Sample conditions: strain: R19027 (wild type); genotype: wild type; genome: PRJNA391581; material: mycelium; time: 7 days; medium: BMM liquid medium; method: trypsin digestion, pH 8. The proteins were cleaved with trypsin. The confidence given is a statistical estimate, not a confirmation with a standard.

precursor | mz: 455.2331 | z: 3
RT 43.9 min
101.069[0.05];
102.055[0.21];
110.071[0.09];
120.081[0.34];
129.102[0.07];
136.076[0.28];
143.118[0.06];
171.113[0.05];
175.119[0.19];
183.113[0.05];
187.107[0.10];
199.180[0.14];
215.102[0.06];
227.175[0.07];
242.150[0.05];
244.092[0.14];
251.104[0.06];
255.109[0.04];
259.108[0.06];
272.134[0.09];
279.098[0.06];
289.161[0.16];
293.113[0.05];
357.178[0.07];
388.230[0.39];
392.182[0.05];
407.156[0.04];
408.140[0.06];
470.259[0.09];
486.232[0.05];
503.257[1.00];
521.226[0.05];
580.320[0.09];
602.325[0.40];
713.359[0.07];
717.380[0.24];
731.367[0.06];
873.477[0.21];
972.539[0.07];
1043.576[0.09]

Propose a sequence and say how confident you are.
LLQDYEVDVNR
Certainty: almost certain

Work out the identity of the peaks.
175.119 → y1
289.161 → y2
388.230 → y3
503.257 → y4
602.325 → y5
731.367 → y6
227.175 → b2
470.259 → b4
272.134 → y2-NH3
486.232 → y4-NH3
713.359 → y6-H2O
357.178 → y6-H2O++
199.180 → a2
187.107 → internal VD-CO
215.102 → internal VD
242.150 → internal LQ
244.092 → internal QD
251.104 → internal DY-CO
279.098 → internal DY
293.113 → internal YE
392.182 → internal YEV
407.156 → internal QDY
408.140 → internal DYE
102.055 → imm E
136.076 → imm Y

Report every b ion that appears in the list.
b2 and b4.